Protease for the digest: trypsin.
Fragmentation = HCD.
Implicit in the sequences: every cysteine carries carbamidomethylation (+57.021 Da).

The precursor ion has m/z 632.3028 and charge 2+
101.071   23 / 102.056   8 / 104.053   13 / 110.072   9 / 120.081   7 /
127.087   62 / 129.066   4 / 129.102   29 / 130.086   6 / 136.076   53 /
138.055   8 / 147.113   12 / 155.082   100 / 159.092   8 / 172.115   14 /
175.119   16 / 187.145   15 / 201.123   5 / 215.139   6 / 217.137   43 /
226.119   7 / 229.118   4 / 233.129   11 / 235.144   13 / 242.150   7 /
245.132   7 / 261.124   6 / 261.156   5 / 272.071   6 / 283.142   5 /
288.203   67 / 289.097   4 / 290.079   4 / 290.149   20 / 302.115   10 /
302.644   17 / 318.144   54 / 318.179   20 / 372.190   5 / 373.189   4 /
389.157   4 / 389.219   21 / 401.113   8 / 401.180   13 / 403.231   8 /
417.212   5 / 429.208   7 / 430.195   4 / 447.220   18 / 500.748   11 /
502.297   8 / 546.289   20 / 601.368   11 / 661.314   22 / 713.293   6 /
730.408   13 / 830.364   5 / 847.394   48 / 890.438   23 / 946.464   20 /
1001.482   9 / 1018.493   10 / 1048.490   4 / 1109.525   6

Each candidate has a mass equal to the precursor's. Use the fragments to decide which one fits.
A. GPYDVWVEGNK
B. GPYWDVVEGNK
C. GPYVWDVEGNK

Pick C, GPYVWDVEGNK. Matches (b and y ions) = 9 for A, 9 for B and 12 for C.

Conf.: very strong
Fragment ions:
  102.06 imm E
  127.09 a2
  129.10 y1-H2O
  130.09 y1-NH3
  136.08 imm Y
  147.11 y1
  155.08 b2
  159.09 imm W
  201.12 int. VE-CO
  229.12 int. VE
  233.13 int. PY-CO
  261.12 int. PY
  261.16 y2
  290.15 a3
  302.12 int. WD
  318.14 b3
  318.18 y3
  389.22 a4
  401.18 int. VWD
  417.21 b4
  429.21 y4-H2O
  430.20 y4-NH3
  447.22 y4
  546.29 y5
  661.31 y6
  830.36 y7-NH3
  847.39 y7
  946.46 y8
  1109.53 y9